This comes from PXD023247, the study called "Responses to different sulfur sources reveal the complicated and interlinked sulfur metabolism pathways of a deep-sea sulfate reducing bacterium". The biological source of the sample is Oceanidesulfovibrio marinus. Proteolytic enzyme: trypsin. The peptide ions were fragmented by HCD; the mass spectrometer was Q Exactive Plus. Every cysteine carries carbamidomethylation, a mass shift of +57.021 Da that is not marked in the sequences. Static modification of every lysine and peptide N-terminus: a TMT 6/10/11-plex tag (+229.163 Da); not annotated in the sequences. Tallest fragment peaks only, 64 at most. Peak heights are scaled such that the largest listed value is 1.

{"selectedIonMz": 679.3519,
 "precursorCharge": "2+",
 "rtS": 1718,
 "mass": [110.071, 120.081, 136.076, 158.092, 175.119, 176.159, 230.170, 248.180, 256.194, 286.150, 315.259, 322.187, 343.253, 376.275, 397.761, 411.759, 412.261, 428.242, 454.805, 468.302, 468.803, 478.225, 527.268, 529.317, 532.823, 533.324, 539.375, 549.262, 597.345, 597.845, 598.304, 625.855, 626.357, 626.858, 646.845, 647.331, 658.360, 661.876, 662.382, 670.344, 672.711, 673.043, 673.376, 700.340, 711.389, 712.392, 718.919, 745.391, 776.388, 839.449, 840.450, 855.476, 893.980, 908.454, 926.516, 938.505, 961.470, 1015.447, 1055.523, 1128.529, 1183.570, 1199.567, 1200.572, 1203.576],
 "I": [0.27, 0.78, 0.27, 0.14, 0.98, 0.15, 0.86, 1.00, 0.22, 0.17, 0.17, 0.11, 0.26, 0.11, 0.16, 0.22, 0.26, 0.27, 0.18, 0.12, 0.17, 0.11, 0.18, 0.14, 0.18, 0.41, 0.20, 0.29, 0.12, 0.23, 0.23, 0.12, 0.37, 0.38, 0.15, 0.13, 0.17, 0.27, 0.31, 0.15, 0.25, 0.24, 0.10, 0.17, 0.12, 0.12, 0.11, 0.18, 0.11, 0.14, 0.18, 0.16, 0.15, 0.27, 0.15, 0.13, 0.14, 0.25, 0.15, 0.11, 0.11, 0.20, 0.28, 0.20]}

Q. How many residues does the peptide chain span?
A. Length: 9 residues.

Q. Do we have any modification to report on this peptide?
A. No, nothing to report.

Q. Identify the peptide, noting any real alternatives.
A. LGEESYFQR (prob. 99%)

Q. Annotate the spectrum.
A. 175.119 y1, 700.340 y5, 1015.447 y8, 343.253 b1, 529.317 b3, 658.360 b4, 745.391 b5, 908.454 b6, 1055.523 b7, 1183.570 b8, 158.092 y1-17, 286.150 y2-17, 315.259 a1, 670.344 p-18^2, 120.081 Imm-F, 136.076 Imm-Y, 230.170 intact tag

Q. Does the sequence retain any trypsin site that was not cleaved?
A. Zero missed sites.

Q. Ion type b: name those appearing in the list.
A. b1, b3, b4, b5, b6, b7 and b8.

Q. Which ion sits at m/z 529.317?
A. m/z 529.317 represents b3, namely the first 3 residues (LGE), charge 1+.